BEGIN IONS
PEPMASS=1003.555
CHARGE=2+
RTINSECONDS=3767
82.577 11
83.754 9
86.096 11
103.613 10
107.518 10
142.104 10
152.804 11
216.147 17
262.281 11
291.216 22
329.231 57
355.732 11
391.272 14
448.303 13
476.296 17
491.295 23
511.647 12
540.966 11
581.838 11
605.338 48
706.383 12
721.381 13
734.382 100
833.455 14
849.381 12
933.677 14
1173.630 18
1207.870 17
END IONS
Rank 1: (itraq4)-ALFEEVPELLTEAEK(itraq4) - firm
Modifications: an iTRAQ 4-plex tag on the N-terminus and an iTRAQ 4-plex tag on K15 | Molecular formula: C86[13C]6H148N18[15N]2O29 | Explained intensity: 66% | Bond coverage: 9 of 14 | Neutral mass: 2005.095 Da | Residues the ladder does not order: P7-L10, T11-E12, A13-E14
Fragment assignments: 291.216 [y1], 491.295 [y3], 721.381 [y5], 1173.630 [y9], 216.147 [b1], 329.231 [b2], 476.296 [b3], 605.338 [b4], 734.382 [b5], 833.455 [b6], 448.303 [a3], 86.096 [imm. L/I]

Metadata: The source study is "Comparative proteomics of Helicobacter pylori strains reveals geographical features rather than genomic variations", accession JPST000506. Sample conditions: organism: Helicobacter pylori. Cleavage enzyme: trypsin.